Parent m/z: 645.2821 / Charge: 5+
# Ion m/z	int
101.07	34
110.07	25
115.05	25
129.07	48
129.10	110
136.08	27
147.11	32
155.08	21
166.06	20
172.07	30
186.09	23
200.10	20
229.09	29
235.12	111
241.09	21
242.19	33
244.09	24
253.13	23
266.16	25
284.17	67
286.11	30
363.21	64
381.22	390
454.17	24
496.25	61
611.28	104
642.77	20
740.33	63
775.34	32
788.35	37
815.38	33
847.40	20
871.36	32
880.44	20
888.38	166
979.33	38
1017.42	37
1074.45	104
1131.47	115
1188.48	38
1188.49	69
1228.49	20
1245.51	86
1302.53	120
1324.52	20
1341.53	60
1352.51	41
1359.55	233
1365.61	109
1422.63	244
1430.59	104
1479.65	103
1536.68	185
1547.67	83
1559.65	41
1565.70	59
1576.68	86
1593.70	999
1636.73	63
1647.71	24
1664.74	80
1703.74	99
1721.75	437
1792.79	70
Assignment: LKTDNAGDQHGGGGGGGGGAGAAGGGGGGENYDDPHK (0.99)
Modified residues: none; Precursor error: -0.1 ppm; Bond coverage: 23 of 36; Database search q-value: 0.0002
Assigned peaks:
- imm Q, 101.07
- imm H, 110.07
- internal GG, 115.05
- internal AG, 129.07
- y1-H2O+, 129.10
- imm Y, 136.08
- y1+, 147.11
- internal GGG, 172.07
- internal NA, 186.09
- internal AGA, 200.10
- internal GGGG, 229.09
- internal PH, 235.12
- b2+, 242.19
- internal DQ, 244.09
- y2-H2O+, 266.16
- y2+, 284.17
- y3-H2O+, 363.21
- y3+, 381.22
- y4+, 496.25
- y5+, 611.28
- y13-H2O++, 642.77
- b17++, 740.33
- b19-H2O++, 788.35
- b8+, 815.38
- y7-NH3+, 871.36
- y7+, 888.38
- y8+, 1017.42
- y9+, 1074.45
- y10+, 1131.47
- y11+, 1188.49
- y12-NH3+, 1228.49
- y12+, 1245.51
- y13+, 1302.53
- y14-H2O+, 1341.53
- y14+, 1359.55
- b15+, 1365.61
- b16+, 1422.63
- y15+, 1430.59
- b17+, 1479.65
- b18+, 1536.68
- a19+, 1565.70
- b19-NH3+, 1576.68
- b19+, 1593.70
- a20+, 1636.73
- b20-NH3+, 1647.71
- b20+, 1664.74
- b21-H2O+, 1703.74
- b21+, 1721.75
- b22+, 1792.79

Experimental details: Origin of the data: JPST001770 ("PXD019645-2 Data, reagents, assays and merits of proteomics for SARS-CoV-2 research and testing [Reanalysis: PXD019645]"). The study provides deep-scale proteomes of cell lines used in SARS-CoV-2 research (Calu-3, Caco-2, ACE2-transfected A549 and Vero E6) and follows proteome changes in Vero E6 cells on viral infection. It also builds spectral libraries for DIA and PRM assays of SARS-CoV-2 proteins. Digestion enzyme: trypsin. MS used: Orbitrap Fusion Lumos.